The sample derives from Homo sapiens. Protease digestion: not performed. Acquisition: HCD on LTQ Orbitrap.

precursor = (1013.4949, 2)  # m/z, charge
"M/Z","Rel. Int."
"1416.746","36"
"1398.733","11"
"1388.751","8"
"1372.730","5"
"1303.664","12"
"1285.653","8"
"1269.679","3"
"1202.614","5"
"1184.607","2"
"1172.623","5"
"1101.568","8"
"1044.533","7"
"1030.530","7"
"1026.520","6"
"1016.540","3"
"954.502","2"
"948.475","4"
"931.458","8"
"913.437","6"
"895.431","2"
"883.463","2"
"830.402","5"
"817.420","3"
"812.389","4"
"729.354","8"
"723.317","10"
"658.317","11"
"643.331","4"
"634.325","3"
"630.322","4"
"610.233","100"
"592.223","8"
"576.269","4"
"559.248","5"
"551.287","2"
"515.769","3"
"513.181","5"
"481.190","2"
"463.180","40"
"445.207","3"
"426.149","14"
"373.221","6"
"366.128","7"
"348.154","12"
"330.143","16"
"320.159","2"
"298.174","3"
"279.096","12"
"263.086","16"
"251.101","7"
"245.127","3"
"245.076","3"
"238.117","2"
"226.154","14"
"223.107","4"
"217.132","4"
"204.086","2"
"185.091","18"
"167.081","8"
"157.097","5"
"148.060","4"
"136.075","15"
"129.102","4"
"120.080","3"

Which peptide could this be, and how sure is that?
{"FPKPPSYNVATTLPSYDE": "99%"}

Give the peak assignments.
120.08 immonium F, 136.08 immonium Y, 148.06 y1, 157.10 int PS-CO, 167.08 int PS-H2O, 185.09 int PS, 217.13 a2, 223.11 int SY-CO, 226.15 int PK, 245.08 y2-H2O, 245.13 b2, 251.10 int SY, 263.09 y2, 279.10 int YD, 298.17 int LPS, 330.14 int PSY-H2O, 348.15 int PSY, 366.13 int SYD, 373.22 b3, 426.15 y3, 445.21 int PPSY, 463.18 int PSYD, 513.18 y4, 515.77 b9²⁺, 551.29 b10²⁺, 559.25 int PPSYN, 592.22 y5-H2O, 610.23 y5, 643.33 b12-H2O²⁺, 658.32 int PPSYNV, 723.32 y6, 817.42 b7, 931.46 b8, 1030.53 b9, 1101.57 b10, 1184.61 b11-H2O, 1202.61 b11, 1285.65 b12-H2O, 1303.66 b12, 1388.75 a13, 1398.73 b13-H2O, 1416.75 b13